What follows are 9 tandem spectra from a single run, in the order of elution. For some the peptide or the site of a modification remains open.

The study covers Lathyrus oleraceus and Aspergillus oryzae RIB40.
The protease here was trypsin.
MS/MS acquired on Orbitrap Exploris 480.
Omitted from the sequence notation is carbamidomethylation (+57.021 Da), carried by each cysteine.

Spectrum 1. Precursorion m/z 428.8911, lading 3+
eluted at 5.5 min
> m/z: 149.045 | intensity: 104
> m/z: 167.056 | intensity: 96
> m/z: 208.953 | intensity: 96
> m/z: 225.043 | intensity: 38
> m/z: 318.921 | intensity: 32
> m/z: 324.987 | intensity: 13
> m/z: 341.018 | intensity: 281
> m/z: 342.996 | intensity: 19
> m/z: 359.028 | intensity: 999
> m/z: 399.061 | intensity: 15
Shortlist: not identified
Neutral mass: 1283.651 Da

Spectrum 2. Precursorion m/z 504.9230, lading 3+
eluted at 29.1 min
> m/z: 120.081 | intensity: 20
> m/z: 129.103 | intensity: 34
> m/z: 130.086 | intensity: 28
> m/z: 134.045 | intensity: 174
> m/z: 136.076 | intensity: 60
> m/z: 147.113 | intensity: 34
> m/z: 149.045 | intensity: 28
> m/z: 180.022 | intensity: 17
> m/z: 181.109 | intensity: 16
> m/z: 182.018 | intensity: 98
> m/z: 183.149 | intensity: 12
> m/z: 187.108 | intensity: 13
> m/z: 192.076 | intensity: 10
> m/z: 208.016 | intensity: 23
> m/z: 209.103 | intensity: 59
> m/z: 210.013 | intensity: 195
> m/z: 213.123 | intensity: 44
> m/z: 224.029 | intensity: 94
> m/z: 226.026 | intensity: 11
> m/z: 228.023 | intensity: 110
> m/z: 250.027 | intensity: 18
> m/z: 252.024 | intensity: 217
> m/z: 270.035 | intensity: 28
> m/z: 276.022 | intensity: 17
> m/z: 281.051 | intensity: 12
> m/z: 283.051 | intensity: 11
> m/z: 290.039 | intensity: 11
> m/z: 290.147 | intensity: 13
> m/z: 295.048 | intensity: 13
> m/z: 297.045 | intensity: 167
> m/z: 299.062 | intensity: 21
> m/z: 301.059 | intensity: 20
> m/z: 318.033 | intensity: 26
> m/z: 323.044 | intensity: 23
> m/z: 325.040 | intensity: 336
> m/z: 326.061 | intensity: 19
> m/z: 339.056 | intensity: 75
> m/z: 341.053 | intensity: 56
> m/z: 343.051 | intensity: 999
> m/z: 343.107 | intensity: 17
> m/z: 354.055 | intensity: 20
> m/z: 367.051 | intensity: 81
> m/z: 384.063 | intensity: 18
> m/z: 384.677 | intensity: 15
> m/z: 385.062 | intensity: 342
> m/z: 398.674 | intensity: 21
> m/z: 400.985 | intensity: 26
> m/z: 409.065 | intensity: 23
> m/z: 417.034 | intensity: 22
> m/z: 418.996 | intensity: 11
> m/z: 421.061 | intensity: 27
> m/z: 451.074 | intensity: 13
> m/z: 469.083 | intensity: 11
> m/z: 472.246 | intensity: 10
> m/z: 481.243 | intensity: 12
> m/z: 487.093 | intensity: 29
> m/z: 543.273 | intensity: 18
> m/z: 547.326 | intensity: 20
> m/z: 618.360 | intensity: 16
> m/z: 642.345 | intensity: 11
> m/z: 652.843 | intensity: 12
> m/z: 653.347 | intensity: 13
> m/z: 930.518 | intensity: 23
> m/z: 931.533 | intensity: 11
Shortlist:
#1 AHYAESHVAPGFVK - 0.70
Neutral mass: 1511.747 Da
Ion assignments:
m/z 120.08: imm(F)
m/z 129.10: y(1)-H2O
m/z 130.09: y(1)-NH3
m/z 136.08: imm(Y)
m/z 147.11: y(1)
m/z 181.11: a(2)
m/z 209.10: b(2)
m/z 398.67: b(7) 2+
m/z 481.24: y(13) 3+
m/z 547.33: y(5)
m/z 618.36: y(6)
m/z 652.84: y(12) 2+
m/z 653.35: y(12) 2+ 13C

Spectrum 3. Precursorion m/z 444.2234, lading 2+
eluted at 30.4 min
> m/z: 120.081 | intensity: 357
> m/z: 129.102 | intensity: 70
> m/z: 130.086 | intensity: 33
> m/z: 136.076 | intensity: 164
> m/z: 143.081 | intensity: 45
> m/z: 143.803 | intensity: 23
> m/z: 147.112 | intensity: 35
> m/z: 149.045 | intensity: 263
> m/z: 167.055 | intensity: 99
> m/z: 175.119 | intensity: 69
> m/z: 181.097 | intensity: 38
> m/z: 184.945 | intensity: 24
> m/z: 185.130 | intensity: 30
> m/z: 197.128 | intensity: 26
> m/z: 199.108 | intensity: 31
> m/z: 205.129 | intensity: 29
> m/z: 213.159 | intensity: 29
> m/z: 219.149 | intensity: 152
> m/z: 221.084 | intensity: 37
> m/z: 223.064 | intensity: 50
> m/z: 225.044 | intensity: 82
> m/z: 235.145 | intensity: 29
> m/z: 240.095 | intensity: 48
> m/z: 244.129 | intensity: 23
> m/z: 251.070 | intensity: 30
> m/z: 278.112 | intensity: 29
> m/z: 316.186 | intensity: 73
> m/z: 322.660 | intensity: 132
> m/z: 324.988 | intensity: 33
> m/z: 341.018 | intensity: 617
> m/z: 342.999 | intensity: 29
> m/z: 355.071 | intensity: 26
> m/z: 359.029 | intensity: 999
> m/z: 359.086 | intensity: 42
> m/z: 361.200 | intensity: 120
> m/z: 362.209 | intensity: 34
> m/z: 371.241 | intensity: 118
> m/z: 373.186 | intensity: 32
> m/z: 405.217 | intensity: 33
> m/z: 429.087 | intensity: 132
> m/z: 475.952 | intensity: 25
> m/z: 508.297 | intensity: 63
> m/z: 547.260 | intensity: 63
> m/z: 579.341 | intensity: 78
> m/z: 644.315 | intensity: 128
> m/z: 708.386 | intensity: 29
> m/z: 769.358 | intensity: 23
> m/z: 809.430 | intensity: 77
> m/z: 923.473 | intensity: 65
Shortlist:
#1 AATPADWR - 0.75
Neutral mass: 886.432 Da
Ion assignments:
m/z 143.08: b(2)
m/z 175.12: y(1)
m/z 244.13: b(3)
m/z 322.66: y(5) 2+
m/z 361.20: y(2)
m/z 373.19: y(6) 2+
m/z 547.26: y(4)
m/z 644.32: y(5)

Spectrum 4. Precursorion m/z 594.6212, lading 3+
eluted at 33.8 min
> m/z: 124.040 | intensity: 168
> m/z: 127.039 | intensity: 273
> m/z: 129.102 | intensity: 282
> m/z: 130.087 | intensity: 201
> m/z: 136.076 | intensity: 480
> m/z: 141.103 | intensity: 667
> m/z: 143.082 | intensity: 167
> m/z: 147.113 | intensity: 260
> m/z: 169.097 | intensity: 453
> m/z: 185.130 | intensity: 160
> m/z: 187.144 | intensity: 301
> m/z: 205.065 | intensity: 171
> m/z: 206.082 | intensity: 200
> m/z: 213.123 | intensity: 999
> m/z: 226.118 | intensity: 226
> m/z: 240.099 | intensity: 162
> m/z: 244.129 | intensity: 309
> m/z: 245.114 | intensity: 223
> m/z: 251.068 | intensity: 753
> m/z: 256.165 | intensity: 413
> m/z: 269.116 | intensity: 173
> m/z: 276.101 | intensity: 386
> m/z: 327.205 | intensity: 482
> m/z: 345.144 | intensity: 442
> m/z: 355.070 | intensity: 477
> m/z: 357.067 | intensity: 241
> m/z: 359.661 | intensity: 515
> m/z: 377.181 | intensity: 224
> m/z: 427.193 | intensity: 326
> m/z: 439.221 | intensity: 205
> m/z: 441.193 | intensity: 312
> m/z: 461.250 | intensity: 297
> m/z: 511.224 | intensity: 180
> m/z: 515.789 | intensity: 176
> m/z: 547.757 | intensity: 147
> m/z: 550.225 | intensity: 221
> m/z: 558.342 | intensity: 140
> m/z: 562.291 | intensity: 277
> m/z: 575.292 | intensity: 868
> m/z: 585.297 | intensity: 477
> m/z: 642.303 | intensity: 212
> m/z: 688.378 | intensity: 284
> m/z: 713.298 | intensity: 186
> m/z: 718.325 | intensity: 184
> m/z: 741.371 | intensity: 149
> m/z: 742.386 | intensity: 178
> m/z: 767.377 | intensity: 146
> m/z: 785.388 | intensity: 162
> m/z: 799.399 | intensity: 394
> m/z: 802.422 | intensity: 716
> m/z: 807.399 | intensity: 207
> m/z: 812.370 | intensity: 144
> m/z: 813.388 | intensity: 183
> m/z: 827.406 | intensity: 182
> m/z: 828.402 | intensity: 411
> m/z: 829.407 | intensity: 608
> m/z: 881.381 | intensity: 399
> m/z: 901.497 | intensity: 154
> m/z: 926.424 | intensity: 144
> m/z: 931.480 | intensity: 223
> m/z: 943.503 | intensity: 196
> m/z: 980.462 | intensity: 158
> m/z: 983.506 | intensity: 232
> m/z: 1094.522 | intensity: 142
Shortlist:
#1 PAPAHEDYVNLNTGQR - 0.90
Chemical formula: C76H116N24O26
Matched intensity: 34%
Organism: Aspergillus oryzae
Neutral mass: 1780.842 Da
Ion assignments:
m/z 136.08: imm(Y)
m/z 141.10: a(2)
m/z 169.10: b(2)
m/z 327.21: VNL internal
m/z 359.66: b(7) 2+
m/z 441.19: b(8) 2+
m/z 461.25: y(4)
m/z 547.76: b(10) 2+
m/z 575.29: y(5)
m/z 688.38: y(6)
m/z 713.30: PAHEDY internal
m/z 718.33: b(7)
m/z 785.39: y(7)-NH3
m/z 802.42: y(7)
m/z 807.40: y(14) 2+
m/z 881.38: b(8)
m/z 901.50: y(8)
m/z 980.46: b(9)

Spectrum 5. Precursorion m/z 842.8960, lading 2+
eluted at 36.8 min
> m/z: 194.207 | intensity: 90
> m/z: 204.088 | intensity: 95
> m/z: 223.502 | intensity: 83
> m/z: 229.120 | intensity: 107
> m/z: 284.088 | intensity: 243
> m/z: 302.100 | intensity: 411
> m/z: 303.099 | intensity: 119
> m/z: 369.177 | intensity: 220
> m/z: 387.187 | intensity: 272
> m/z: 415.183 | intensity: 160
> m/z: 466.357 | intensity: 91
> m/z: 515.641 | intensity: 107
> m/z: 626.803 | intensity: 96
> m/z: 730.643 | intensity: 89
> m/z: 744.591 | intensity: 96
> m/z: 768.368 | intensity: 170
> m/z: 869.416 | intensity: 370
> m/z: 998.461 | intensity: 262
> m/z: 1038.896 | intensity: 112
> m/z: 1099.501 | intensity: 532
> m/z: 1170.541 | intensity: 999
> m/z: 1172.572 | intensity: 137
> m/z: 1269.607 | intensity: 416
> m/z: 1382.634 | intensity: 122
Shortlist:
#1 EGDIVATETGTASYGGR via the M+1 peak - 0.90
Chemical formula: C69H110N20O29
Matched intensity: 75%
Organism: Aspergillus oryzae
Neutral mass: 1683.777 Da (M+1 peak)
Ion assignments:
m/z 229.12: DI internal
m/z 284.09: b(3)-H2O
m/z 302.10: b(3)
m/z 387.19: a(4)
m/z 415.18: b(4)
m/z 626.80: y(13)-NH3 2+
m/z 768.37: y(8)
m/z 869.42: y(9)
m/z 998.46: y(10)
m/z 1099.50: y(11)
m/z 1170.54: y(12)
m/z 1269.61: y(13)

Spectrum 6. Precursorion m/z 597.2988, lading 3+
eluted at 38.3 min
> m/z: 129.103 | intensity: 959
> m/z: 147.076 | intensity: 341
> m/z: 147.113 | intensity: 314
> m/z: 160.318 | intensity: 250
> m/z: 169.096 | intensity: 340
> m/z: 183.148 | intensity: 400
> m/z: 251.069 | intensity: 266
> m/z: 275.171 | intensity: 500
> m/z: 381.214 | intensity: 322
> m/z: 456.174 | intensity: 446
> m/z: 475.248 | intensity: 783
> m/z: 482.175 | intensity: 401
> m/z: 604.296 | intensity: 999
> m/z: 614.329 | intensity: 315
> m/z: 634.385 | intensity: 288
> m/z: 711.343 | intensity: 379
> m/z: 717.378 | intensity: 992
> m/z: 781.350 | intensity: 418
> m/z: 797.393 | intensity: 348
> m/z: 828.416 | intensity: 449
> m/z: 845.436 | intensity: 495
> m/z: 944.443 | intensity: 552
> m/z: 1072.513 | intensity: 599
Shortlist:
#1 KLWDANSEQIEAEQK via the M+1 peak - 0.99
Chemical formula: C77H121N21O28
Matched intensity: 69%
Organism: Aspergillus oryzae
Neutral mass: 1788.875 Da (M+1 peak)
Ion assignments:
m/z 129.10: y(1)-H2O
m/z 147.11: y(1)
m/z 275.17: y(2)
m/z 475.25: y(4)
m/z 604.30: y(5)
m/z 614.33: b(5)
m/z 711.34: b(6)-NH3
m/z 717.38: y(6)
m/z 797.39: b(7)-H2O
m/z 828.42: y(7)-NH3
m/z 845.44: y(7)
m/z 944.44: b(8)
m/z 1072.51: b(9)

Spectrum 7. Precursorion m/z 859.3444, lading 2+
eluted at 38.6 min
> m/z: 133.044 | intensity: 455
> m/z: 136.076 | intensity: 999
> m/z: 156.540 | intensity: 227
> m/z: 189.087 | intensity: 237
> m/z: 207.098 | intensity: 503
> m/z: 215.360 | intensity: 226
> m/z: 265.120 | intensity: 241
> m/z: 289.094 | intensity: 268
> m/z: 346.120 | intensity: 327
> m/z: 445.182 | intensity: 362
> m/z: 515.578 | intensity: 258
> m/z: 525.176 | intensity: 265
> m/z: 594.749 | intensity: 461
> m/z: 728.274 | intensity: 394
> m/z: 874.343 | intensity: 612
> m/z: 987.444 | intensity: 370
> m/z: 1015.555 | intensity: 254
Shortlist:
#1 CQGVDNAELNSCYTS - 0.90
Chemical formula: C67H104N20O29S2
Matched intensity: 72%
Organism: Aspergillus oryzae
Neutral mass: 1716.674 Da
Ion assignments:
m/z 133.04: a(1)
m/z 136.08: imm(Y)
m/z 189.09: y(2)-H2O
m/z 207.10: y(2)
m/z 265.12: YT internal
m/z 289.09: b(2)
m/z 346.12: b(3)
m/z 445.18: b(4)
m/z 525.18: NSCY internal
m/z 728.27: b(7)-NH3
m/z 874.34: b(8)

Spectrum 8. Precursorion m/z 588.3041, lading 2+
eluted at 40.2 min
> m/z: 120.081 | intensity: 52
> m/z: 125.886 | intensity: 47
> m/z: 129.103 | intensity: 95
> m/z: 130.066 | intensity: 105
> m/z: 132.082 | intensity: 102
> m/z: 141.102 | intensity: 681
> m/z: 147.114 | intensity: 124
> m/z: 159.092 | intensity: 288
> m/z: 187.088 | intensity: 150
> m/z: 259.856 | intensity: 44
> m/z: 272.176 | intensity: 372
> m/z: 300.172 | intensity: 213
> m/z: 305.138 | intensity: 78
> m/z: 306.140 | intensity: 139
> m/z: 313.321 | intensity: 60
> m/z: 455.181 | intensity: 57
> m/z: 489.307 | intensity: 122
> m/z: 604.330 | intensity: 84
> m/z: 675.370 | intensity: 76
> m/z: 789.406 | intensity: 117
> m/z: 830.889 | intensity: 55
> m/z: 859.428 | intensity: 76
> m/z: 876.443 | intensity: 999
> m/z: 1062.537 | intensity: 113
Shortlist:
#1 LWSNADQTLK - 0.99
Chemical formula: C52H82N14O17
Matched intensity: 63%
Organism: Aspergillus oryzae
Neutral mass: 1174.594 Da
Ion assignments:
m/z 129.10: y(1)-H2O
m/z 147.11: y(1)
m/z 159.09: imm(W)
m/z 272.18: a(2)
m/z 300.17: b(2)
m/z 489.31: y(4)
m/z 604.33: y(5)
m/z 675.37: y(6)
m/z 789.41: y(7)
m/z 859.43: y(8)-NH3
m/z 876.44: y(8)
m/z 1062.54: y(9)

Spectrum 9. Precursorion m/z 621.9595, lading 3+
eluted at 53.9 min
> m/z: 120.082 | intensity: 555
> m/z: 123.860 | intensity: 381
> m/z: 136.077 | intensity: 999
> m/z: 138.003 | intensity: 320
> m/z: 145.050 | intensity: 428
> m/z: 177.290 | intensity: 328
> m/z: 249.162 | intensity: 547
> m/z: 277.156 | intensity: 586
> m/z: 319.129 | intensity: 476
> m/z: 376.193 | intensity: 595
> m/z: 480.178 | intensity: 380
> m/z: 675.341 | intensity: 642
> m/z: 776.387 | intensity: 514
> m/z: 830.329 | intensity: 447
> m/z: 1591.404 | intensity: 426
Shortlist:
#1 IYAYDFDAQTGEISNR via the M+1 peak - 0.90
Chemical formula: C82H119N21O29
Matched intensity: 58%
Organism: Aspergillus oryzae
Neutral mass: 1862.857 Da (M+1 peak)
Ion assignments:
m/z 120.08: imm(F)
m/z 136.08: imm(Y)
m/z 249.16: a(2)
m/z 277.16: b(2)
m/z 376.19: y(3)
m/z 675.34: y(6)
m/z 776.39: y(7)